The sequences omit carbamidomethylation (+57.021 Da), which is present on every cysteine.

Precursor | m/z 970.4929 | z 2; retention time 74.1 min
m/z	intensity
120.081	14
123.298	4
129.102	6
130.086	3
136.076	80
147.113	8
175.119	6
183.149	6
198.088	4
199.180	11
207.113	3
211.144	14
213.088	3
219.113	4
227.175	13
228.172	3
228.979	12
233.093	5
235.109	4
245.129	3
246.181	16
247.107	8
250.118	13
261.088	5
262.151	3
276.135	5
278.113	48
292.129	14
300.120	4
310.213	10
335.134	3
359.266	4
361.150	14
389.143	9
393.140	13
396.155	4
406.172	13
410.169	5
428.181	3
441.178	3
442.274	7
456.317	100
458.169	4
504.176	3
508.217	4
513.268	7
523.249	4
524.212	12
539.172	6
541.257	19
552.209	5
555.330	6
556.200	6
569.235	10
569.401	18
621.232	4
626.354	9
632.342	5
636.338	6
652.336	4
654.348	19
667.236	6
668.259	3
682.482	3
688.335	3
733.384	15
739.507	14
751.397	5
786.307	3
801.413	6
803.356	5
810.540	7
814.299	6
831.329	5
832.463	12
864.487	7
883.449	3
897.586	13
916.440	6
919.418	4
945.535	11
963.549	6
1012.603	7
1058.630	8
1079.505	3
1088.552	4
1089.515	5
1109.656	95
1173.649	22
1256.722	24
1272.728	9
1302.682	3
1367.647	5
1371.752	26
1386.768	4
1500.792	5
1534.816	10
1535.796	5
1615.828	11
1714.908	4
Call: GAYNYDFPDSAGLLPLVK
Match confidence: 99%
Chemical formula: C91H134N20O27 | Explained intensity: 65% | Cleavages seen: 14 of 17
Fragment annotation:
  147.113 y1 +K
  246.181 y2 +V
  359.266 y3 +L
  456.317 y4 +P
  569.401 y5 +L
  682.482 y6 +L
  739.507 y7 +G
  810.540 y8 +A
  1012.603 y10 +DS
  1109.656 y11 +P
  555.330 y11++
  1256.722 y12 +F
  1371.752 y13 +D
  1534.816 y14 +Y
  292.129 b3 +GAY
  406.172 b4 +N
  569.235 b5 +Y
  831.329 b7 +DF
  129.102 y1-H2O
  130.086 y1-NH3
  228.172 y2-H2O
  389.143 b4-NH3
  552.209 b5-NH3
  667.236 b6-NH3
  814.299 b7-NH3
  183.149 int LP-CO
  199.180 int LL-CO
  207.113 int AY-CO
  211.144 int LP
  213.088 int PD
  227.175 int LL
  235.109 int AY
  245.129 int FP
  250.118 int YN-CO
  278.113 int YN
  300.120 int PDS
  310.213 int PLV
  393.140 int NYD
  441.178 int YNY
  541.257 int PDSAGL
  556.200 int YNYD
  120.081 F immonium
  136.076 Y immonium

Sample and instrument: Sample details: organism: Metallosphaera javensis and Candidatus Micrarchaeota ARM-1; material: whole cells; treatment: co-culture with symbiont ARM-1. Enzyme used for proteolysis: trypsin. Instrument and fragmentation method: Orbitrap Exploris 480, HCD.